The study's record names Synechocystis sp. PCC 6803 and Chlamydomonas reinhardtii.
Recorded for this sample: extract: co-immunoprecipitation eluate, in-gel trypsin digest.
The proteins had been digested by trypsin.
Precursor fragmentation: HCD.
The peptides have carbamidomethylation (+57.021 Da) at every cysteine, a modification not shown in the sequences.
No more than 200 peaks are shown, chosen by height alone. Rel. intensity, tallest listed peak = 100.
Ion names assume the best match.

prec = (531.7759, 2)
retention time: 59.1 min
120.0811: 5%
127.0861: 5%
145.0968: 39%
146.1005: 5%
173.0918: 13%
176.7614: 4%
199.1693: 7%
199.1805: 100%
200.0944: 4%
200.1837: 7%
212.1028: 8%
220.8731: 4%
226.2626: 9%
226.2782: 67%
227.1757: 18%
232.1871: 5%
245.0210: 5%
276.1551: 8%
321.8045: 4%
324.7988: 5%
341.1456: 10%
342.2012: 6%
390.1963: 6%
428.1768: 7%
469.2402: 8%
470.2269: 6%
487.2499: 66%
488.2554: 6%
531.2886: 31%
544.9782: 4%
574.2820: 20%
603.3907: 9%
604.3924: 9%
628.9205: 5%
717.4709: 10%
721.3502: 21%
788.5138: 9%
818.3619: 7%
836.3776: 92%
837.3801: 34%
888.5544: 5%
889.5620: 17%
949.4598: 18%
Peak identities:
120.0811	F immonium
199.1805	a(2)
200.1837	a(2) M+1
212.1028	internal PN
227.1757	b(2)
276.1551	y(2)
341.1456	internal PNE
342.2012	b(3)
390.1963	y(3)
428.1768	internal SPNE
469.2402	y(4)-H2O
470.2269	y(4)-NH3
487.2499	y(4)
488.2554	y(4) M+1
574.2820	y(5)
721.3502	y(6)
818.3619	y(7)-H2O
836.3776	y(7)
837.3801	y(7) M+1
949.4598	y(8)
Candidate sequences:
1) LIDFSPNEK: 0.99
Modifications: none
Monoisotopic mass: 1061.5393 Da
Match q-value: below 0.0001
Protein: Eukaryotic translation initiation factor 3 subunit B (CHLRE_03g190100v5, A8IRV6)
Species: Chlamydomonas reinhardtii
Observed mass: 1061.537 Da